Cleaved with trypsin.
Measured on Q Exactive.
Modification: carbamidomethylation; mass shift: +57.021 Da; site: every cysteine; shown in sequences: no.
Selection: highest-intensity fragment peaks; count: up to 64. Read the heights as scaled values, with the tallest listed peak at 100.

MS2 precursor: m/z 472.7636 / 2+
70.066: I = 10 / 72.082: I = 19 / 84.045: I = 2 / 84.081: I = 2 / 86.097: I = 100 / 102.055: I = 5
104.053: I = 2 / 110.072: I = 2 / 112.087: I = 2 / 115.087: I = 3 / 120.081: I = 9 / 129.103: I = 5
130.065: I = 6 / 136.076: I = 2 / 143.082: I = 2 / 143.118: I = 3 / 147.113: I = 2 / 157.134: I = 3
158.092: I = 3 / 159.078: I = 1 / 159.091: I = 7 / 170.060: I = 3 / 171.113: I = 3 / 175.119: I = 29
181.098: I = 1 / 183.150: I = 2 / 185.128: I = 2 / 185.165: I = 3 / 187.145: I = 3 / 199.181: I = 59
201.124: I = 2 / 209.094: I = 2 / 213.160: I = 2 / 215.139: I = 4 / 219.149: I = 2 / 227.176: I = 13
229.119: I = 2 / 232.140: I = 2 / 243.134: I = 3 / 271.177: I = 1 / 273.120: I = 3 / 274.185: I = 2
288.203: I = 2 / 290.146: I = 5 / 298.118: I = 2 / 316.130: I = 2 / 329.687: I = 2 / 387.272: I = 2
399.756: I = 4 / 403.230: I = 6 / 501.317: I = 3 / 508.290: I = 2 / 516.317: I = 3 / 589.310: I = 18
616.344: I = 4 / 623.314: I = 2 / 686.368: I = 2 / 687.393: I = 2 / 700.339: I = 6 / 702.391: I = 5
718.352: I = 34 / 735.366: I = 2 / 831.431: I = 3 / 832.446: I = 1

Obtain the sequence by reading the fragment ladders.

With a charge of 2+, the precursor at m/z 472.7636 amounts to 943.513 Da as a neutral molecule.

y series read C-terminus first; origin at water plus a proton (19.018):
y1 175.119: +156.101 = R
y2 290.146: +115.027 = D
y3 403.230: +113.084 = L/I
y4 589.310: +186.080 = W
y5 718.352: +129.042 = E
y6 831.431: +113.079 = L/I
Step from the final y ion to the whole peptide (MH+): 113.09 = L/I

Answer: the peptide is LIEWLDR, with calculated mass 943.513 Da. These steps cannot tell L from I.

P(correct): 99%
Labelled peaks:
84.045 Imm-E-H2O
86.097 Imm-L/I
102.055 Imm-E
112.087 Imm-R-NH3
158.092 y1-NH3
159.091 Imm-W
175.119 y1
199.181 a2
201.124 internal LD-CO
215.139 internal IE-CO
227.176 b2
229.119 internal LD
243.134 internal IE
273.120 y2-NH3
290.146 y2
298.118 internal EW-H2O
316.130 internal EW
403.230 y3
589.310 y4
700.339 y5-H2O
718.352 y5
831.431 y6